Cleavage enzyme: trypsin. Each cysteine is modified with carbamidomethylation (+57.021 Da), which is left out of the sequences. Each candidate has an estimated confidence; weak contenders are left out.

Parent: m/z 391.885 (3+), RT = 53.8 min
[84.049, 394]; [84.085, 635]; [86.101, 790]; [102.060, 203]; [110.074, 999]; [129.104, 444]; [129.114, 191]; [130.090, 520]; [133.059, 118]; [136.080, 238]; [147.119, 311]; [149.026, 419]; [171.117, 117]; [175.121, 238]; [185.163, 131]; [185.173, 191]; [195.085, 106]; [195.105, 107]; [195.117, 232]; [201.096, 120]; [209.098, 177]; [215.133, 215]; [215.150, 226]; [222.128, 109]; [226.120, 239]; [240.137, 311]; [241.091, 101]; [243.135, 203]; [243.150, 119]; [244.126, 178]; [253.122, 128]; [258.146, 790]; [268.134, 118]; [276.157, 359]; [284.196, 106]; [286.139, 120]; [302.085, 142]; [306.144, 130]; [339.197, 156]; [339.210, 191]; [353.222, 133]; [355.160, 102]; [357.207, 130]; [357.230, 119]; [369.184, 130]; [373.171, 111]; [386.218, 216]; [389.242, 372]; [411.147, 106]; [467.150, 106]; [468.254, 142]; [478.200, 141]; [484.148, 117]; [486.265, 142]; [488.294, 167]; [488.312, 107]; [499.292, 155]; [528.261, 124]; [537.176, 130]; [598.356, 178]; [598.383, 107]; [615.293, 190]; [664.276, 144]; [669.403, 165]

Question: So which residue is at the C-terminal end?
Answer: The residue is lysine (K).

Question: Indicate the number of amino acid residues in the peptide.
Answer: 10 residues.

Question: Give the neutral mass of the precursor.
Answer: M = (m/z − 1.00728) × 3 = 1172.633 Da.

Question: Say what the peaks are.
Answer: y1-H2O 129.104, b2-H2O 226.120, b2 244.126, y2-H2O 258.146, y2 276.157, b3-H2O 339.197, b3 357.207, y3 389.242, b4-H2O 468.254, b4 486.265, y4 488.312, b5 615.293

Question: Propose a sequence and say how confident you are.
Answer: DKIEEAVIEK (secure, 99%)

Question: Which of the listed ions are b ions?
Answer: b2, b3, b4 and b5.

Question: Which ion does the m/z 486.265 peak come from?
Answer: The annotation at m/z 486.265 is b4, which stands for the first 4 residues (DKIE), charge 1+.